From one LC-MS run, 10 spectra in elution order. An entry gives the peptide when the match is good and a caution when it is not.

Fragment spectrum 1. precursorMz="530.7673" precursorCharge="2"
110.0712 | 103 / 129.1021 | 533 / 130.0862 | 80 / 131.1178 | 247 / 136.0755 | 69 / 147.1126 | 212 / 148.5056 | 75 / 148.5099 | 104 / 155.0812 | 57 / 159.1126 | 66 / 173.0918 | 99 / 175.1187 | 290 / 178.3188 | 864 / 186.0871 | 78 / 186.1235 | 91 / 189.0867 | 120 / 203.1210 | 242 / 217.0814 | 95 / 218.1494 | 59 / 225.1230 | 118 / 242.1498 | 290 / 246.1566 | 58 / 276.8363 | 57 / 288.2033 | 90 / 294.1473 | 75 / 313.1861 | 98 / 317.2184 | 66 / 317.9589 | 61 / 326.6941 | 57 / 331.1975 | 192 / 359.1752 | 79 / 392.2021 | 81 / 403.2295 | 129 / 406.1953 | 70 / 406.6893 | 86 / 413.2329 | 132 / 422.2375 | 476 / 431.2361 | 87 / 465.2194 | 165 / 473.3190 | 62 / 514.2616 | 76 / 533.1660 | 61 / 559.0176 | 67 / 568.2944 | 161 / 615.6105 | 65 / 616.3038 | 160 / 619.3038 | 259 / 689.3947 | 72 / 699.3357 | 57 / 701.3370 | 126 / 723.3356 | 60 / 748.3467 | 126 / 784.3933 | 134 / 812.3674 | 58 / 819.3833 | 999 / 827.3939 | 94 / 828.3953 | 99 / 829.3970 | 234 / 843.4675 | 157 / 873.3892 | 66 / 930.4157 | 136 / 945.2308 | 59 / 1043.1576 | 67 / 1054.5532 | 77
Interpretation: LQAESEANAK [fairly confident, 95%]
Molecular formula: C43H73N13O18
Precursor error: +0.4 ppm
Measured neutral mass: 1059.520 Da
Annotated peaks:
* 147.1126 = y(1)
* 218.1494 = y(2)
* 403.2295 = y(4)
* 619.3038 = y(6)
* 748.3467 = y(7)
* 819.3833 = y(8)
* 242.1498 = b(2)
* 313.1861 = b(3)
* 129.1021 = y(1)-H2O
* 130.0862 = y(1)-NH3
* 514.2616 = y(5)-H2O
* 930.4157 = y(9)-NH3
* 465.2194 = y(9)-H2O++
* 225.1230 = b(2)-NH3

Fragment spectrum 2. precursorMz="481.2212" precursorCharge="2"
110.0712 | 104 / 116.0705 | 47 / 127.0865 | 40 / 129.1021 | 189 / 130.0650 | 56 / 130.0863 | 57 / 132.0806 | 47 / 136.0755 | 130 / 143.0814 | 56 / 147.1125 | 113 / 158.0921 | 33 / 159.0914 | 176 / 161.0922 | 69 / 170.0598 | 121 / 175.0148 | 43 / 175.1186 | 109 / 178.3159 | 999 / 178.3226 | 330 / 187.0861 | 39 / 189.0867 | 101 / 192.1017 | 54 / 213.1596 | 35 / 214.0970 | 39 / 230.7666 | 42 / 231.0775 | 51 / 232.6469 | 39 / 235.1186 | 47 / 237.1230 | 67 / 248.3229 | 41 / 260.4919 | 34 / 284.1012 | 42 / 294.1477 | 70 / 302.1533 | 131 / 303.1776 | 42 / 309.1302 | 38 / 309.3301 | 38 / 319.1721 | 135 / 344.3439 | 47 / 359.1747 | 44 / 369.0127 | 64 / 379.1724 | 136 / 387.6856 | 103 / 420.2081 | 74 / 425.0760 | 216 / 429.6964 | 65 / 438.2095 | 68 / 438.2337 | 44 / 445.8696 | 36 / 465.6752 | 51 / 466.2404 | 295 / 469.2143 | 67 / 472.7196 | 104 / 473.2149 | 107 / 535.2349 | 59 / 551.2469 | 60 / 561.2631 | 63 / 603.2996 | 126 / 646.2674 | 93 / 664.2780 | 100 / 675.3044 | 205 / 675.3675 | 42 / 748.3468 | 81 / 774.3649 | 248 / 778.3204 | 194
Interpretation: no reliable match
Measured neutral mass: 960.428 Da

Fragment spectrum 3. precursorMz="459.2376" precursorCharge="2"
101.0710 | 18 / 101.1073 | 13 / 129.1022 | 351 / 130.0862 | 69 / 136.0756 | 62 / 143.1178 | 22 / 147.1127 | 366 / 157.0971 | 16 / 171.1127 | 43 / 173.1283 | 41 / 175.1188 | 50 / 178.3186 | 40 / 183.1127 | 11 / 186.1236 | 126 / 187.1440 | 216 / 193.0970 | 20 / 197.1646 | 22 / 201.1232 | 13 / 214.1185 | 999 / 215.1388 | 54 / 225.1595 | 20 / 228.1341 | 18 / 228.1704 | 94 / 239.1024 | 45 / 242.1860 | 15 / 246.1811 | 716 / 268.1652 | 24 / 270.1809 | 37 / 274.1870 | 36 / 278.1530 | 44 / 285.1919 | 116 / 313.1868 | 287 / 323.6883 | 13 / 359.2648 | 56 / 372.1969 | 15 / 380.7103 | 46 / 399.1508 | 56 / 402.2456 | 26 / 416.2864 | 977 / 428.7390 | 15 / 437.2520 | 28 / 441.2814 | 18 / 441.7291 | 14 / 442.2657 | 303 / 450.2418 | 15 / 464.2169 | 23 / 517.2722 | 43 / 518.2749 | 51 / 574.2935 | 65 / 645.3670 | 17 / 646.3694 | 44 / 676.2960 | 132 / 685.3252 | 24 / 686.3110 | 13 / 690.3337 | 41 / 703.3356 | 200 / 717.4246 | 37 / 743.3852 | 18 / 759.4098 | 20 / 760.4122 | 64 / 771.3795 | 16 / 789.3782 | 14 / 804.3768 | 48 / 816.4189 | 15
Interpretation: ITEGDQVR [fairly confident, 85%]
Molecular formula: C37H64N12O15
Precursor error: -0.8 ppm
Measured neutral mass: 916.461 Da
Annotated peaks:
* 175.1188 = y(1)
* 274.1870 = y(2)
* 402.2456 = y(3)
* 517.2722 = y(4)
* 574.2935 = y(5)
* 703.3356 = y(6)
* 804.3768 = y(7)
* 215.1388 = b(2)
* 685.3252 = y(6)-H2O
* 686.3110 = y(6)-NH3
* 187.1440 = a(2)
* 101.0710 = Imm-Q

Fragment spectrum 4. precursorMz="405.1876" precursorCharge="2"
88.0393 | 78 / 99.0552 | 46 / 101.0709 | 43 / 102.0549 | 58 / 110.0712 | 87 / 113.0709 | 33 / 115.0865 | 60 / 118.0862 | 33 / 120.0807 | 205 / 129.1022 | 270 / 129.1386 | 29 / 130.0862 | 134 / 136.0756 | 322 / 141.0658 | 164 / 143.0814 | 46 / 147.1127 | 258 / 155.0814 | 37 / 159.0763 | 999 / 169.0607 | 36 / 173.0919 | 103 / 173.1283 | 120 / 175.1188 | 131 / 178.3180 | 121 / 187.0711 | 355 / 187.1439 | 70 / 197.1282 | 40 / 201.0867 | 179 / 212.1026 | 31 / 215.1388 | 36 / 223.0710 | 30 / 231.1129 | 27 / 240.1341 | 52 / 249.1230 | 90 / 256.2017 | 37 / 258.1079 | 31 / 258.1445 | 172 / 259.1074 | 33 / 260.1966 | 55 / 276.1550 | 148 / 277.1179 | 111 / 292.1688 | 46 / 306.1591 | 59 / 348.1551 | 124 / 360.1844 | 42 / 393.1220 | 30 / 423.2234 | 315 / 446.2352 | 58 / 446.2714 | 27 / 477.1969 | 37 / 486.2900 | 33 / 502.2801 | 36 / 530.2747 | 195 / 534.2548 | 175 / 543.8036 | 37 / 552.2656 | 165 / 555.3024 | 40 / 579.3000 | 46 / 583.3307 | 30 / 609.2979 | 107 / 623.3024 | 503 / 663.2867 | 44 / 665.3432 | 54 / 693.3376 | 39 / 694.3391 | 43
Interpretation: DAAEFEK [confident, 98%]
Molecular formula: C35H52N8O14
Precursor error: +0.4 ppm
Measured neutral mass: 808.361 Da
Annotated peaks:
* 147.1127 = y(1)
* 276.1550 = y(2)
* 423.2234 = y(3)
* 552.2656 = y(4)
* 623.3024 = y(5)
* 694.3391 = y(6)
* 187.0711 = b(2)
* 258.1079 = b(3)
* 129.1022 = y(1)-H2O
* 130.0862 = y(1)-NH3
* 258.1445 = y(2)-H2O
* 534.2548 = y(4)-H2O
* 169.0607 = b(2)-H2O
* 88.0393 = a(1)
* 159.0763 = a(2)
* 115.0865 = int(AA-CO)
* 143.0814 = int(AA)
* 173.0919 = int(AE-CO)
* 201.0867 = int(AE)
* 249.1230 = int(EF-CO)
* 259.1074 = int(EF-H2O)
* 277.1179 = int(EF)
* 348.1551 = int(AEF)
* 477.1969 = int(AEFE)
* 102.0549 = Imm-E
* 120.0807 = Imm-F

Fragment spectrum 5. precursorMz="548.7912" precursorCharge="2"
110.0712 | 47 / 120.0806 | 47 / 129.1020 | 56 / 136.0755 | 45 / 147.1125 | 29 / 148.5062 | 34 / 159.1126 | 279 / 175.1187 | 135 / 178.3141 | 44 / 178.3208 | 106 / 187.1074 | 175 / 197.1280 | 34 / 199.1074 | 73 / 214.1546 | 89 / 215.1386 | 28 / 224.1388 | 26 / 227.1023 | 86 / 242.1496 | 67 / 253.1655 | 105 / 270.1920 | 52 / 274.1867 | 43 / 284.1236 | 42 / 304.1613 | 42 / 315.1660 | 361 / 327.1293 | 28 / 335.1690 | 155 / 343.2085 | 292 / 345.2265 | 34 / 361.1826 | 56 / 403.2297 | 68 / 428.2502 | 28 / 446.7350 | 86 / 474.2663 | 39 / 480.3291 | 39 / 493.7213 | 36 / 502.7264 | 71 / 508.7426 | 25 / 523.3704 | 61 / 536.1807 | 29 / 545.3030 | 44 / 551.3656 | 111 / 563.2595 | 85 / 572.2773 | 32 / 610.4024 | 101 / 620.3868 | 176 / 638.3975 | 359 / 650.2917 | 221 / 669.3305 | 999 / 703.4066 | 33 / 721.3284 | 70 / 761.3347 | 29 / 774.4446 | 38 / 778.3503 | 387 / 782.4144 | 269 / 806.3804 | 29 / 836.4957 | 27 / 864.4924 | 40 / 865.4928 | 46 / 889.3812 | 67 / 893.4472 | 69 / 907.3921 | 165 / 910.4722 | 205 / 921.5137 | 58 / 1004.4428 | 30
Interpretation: unassigned
Measured neutral mass: 1095.568 Da

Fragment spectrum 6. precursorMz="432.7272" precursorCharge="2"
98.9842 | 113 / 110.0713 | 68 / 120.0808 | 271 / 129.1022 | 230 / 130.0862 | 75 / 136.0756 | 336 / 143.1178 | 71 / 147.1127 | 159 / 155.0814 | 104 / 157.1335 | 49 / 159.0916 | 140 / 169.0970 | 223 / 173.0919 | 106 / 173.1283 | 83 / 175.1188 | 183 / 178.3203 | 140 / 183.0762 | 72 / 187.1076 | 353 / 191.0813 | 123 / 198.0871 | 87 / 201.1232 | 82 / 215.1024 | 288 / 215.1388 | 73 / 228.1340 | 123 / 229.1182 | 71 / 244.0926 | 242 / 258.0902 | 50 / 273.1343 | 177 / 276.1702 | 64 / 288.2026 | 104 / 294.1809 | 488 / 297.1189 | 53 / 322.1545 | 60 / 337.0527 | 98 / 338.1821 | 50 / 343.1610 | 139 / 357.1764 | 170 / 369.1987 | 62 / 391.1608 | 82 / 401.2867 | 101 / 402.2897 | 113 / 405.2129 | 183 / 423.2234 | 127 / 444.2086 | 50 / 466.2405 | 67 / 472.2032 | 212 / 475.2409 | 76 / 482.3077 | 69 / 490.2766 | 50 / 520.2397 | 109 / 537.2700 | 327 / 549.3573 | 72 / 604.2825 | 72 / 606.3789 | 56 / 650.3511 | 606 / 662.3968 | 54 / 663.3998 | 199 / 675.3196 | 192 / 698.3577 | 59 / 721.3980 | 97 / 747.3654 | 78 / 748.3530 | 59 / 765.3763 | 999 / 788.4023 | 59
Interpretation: VDLNEFK [confident, 98%]
Molecular formula: C39H61N9O13
Precursor error: +1.1 ppm
Measured neutral mass: 863.440 Da
Annotated peaks:
* 147.1127 = y(1)
* 294.1809 = y(2)
* 423.2234 = y(3)
* 537.2700 = y(4)
* 650.3511 = y(5)
* 765.3763 = y(6)
* 215.1024 = b(2)
* 129.1022 = y(1)-H2O
* 130.0862 = y(1)-NH3
* 276.1702 = y(2)-H2O
* 405.2129 = y(3)-H2O
* 520.2397 = y(4)-NH3
* 747.3654 = y(6)-H2O
* 748.3530 = y(6)-NH3
* 187.1076 = a(2)
* 201.1232 = int(DL-CO)
* 228.1340 = int(LN)
* 229.1182 = int(DL)
* 244.0926 = int(NE)
* 343.1610 = int(DLN)
* 357.1764 = int(LNE)
* 391.1608 = int(NEF)
* 472.2032 = int(DLNE)
* 120.0808 = Imm-F
Likely interfering peptide: YWSAIAEHYR, charge 3, m/z 432.54; its peaks: y(1) 175.1188, y(2) 338.1821, y(3) 475.2409, y(4) 604.2825, y(5) 675.3196, y(6) 788.4023

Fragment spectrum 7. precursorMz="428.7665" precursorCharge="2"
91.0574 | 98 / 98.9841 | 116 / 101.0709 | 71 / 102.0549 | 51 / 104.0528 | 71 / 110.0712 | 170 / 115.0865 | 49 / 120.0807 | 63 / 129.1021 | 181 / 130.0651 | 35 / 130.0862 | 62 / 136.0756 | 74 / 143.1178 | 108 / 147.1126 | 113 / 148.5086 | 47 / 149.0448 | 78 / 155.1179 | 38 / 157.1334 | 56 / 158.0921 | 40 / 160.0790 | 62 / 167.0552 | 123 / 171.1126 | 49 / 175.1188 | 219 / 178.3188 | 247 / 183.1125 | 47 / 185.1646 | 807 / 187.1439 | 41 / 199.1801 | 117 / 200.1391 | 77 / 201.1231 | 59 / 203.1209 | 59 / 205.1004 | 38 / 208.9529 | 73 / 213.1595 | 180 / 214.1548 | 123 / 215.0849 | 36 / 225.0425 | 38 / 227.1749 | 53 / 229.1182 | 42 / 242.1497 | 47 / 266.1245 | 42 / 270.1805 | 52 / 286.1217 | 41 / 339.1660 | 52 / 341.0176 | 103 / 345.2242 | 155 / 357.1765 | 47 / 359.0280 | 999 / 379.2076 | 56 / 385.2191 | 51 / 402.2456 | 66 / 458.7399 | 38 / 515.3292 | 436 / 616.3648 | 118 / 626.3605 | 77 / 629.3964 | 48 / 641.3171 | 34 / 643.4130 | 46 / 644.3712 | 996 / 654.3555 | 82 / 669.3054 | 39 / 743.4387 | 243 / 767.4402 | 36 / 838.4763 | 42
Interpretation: LVELINR [fairly confident, 85%]
Molecular formula: C38H69N11O11
Precursor error: +0.8 ppm
Measured neutral mass: 855.518 Da
Annotated peaks:
* 175.1188 = y(1)
* 402.2456 = y(3)
* 515.3292 = y(4)
* 644.3712 = y(5)
* 743.4387 = y(6)
* 213.1595 = b(2)
* 158.0921 = y(1)-NH3
* 385.2191 = y(3)-NH3
* 626.3605 = y(5)-H2O
* 185.1646 = a(2)
* 102.0549 = Imm-E

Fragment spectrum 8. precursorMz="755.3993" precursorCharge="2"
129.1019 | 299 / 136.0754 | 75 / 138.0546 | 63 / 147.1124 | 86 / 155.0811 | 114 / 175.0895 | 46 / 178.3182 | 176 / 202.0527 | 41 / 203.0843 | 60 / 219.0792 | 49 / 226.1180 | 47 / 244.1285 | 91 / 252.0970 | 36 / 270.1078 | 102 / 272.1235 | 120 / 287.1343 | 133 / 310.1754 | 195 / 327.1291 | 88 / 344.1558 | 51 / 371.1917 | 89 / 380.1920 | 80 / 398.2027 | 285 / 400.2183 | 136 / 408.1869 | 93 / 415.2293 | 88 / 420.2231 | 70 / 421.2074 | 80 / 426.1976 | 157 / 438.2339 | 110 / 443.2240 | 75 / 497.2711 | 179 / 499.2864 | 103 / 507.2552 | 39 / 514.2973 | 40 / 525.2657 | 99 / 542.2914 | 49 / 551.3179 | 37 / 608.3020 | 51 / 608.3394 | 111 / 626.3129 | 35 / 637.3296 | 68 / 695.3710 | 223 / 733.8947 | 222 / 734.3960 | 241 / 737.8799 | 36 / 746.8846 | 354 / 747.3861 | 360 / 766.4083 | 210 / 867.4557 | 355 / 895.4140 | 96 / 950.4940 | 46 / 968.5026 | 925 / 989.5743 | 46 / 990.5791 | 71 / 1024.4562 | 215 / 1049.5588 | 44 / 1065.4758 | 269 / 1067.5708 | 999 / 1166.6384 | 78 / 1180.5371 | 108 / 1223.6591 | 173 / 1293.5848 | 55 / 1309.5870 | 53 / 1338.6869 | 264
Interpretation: no confident match
Measured neutral mass: 1508.784 Da

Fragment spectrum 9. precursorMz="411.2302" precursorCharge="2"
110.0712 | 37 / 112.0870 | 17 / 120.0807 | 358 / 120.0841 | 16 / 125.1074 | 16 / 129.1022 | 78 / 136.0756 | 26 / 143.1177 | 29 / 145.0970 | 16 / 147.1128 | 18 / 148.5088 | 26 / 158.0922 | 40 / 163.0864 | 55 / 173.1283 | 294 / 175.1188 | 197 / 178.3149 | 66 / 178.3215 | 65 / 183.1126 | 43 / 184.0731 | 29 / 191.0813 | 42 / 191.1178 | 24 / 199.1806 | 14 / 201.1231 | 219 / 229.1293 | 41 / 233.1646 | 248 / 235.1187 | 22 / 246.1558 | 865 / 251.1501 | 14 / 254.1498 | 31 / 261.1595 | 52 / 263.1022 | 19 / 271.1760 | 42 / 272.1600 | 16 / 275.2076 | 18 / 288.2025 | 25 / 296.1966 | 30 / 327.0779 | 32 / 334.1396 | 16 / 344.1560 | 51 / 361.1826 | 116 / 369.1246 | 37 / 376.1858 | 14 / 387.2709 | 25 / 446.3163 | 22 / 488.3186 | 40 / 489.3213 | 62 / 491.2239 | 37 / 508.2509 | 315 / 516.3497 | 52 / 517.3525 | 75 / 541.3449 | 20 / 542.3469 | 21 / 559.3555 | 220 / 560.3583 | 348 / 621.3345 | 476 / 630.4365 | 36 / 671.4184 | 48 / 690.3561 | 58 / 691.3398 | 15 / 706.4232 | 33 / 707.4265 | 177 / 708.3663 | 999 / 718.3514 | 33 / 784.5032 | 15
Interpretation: ISLFDAR [confident, 98%]
Molecular formula: C37H60N10O11
Precursor error: +1.9 ppm
Measured neutral mass: 820.446 Da
Annotated peaks:
* 175.1188 = y(1)
* 246.1558 = y(2)
* 361.1826 = y(3)
* 508.2509 = y(4)
* 621.3345 = y(5)
* 708.3663 = y(6)
* 201.1231 = b(2)
* 158.0922 = y(1)-NH3
* 229.1293 = y(2)-NH3
* 344.1560 = y(3)-NH3
* 491.2239 = y(4)-NH3
* 690.3561 = y(6)-H2O
* 691.3398 = y(6)-NH3
* 183.1126 = b(2)-H2O
* 296.1966 = b(3)-H2O
* 173.1283 = a(2)
* 233.1646 = int(LF-CO)
* 261.1595 = int(LF)
* 263.1022 = int(FD)
* 334.1396 = int(FDA)
* 376.1858 = int(LFD)
* 112.0870 = Imm-R-NH3
* 120.0807 = Imm-F

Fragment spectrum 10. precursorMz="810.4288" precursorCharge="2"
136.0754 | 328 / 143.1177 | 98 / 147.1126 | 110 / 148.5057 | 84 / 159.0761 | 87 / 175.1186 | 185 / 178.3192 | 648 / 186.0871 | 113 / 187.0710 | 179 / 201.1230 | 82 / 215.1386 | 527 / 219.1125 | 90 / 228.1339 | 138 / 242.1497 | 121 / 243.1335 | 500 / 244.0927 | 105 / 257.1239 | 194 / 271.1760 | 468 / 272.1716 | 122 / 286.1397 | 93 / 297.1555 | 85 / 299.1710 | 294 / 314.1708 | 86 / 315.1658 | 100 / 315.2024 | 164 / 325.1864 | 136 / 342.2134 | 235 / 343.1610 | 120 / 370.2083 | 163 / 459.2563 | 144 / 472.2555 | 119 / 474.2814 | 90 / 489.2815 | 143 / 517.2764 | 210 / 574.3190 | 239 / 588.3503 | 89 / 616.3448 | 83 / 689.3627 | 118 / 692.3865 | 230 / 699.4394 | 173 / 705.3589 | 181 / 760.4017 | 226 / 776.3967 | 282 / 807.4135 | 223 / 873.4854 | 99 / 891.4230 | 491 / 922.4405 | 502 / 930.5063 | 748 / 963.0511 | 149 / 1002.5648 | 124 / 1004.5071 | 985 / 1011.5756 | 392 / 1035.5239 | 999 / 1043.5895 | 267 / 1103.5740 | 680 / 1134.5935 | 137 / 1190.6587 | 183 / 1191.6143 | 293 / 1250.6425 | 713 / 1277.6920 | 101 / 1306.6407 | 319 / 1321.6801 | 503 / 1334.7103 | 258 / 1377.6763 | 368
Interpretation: DAVGSFLGLAMVGSPAK [confident, 99%]
Molecular formula: C72H118N18O22S
Precursor error: +2.6 ppm
Measured neutral mass: 1618.843 Da
Annotated peaks:
* 147.1126 = y(1)
* 315.2024 = y(3)
* 459.2563 = y(5)
* 689.3627 = y(7)
* 760.4017 = y(8)
* 873.4854 = y(9)
* 930.5063 = y(10)
* 1043.5895 = y(11)
* 1190.6587 = y(12)
* 1277.6920 = y(13)
* 1334.7103 = y(14)
* 187.0710 = b(2)
* 286.1397 = b(3)
* 343.1610 = b(4)
* 201.1230 = y(2)-NH3
* 159.0761 = a(2)
* 315.1658 = a(4)
Likely interfering peptide: AGGIAFVLDAMGEQLK, charge 2, m/z 810.43; its peaks: b(3) 186.0871, b(4) 299.1710, b(5) 370.2083, b(6) 517.2764, y(5) 574.3190, b(7) 616.3448, y(6) 705.3589, y(7) 776.3967, y(8) 891.4230, y(9) 1004.5071, y(10) 1103.5740, y(11) 1250.6425, y(12) 1321.6801

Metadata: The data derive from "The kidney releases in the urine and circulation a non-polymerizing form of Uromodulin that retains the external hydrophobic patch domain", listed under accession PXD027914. Experimental condition: organism: Homo sapiens; method: Orbitrap Fusion Lumos, trypsin digest, EThcD. Enzymatic digestion was performed using trypsin. These are HCD spectra.